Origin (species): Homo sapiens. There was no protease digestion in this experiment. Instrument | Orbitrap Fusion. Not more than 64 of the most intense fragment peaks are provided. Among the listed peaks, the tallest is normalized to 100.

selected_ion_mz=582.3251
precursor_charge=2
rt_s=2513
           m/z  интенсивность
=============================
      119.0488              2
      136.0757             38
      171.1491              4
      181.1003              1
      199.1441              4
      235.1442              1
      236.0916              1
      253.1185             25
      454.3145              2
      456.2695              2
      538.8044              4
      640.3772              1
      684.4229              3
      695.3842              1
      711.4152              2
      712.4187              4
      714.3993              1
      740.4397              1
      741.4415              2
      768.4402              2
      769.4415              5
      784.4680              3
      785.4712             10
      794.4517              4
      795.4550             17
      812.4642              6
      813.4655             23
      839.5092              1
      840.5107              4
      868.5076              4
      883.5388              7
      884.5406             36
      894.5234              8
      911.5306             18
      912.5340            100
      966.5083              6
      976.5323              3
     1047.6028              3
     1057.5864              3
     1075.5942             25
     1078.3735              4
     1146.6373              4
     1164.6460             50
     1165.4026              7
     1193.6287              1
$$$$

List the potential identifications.
VVVREGATVYA
Probability correct: 99%

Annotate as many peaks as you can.
immonium Y: 136.0757
a2: 171.1491
b2: 199.1441
y2: 253.1185
b4: 454.3145
b9++: 456.2695
b6: 640.3772
b7: 711.4152
a8: 784.4680
b8-H2O: 794.4517
b8: 812.4642
a9: 883.5388
b9: 911.5306